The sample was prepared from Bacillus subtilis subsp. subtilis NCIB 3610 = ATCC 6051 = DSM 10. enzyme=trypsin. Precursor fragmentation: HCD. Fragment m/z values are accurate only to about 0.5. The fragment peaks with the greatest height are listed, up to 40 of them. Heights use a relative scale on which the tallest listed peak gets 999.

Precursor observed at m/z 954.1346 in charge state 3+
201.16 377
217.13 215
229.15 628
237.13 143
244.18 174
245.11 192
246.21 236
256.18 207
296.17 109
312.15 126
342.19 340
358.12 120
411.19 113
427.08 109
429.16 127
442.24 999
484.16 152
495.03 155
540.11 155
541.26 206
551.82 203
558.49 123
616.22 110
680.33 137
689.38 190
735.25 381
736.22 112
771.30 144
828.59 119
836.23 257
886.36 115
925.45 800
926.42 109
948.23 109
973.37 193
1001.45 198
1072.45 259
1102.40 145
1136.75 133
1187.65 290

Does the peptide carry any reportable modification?
Negative.

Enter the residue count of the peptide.
Its length is 25 residues.

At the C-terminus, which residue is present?
Lysine (K)

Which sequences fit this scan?
RVPGANYQDTFQYLAYHTPFGGMVK [99%]

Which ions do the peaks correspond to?
735.25 y7; 836.23 y8; 246.21 y2 or y5++; 256.18 b2; 551.82 b10++; 1001.45 b9; 973.37 y9; 689.38 b12++; 1102.40 b10; 771.30 b13++; 680.33 b12-H2O++; 886.36 b8; 736.22 y7 13C; 948.23 precursor-H2O+++

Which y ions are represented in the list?
y7, y8 and y9.

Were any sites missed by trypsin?
Missed after R1; count 1.

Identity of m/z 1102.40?
m/z 1102.40 is assigned as b10, that is, the first 10 residues (RVPGANYQDT), charge 1+.

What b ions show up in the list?
b2, b8, b9, b10, b12 and b13.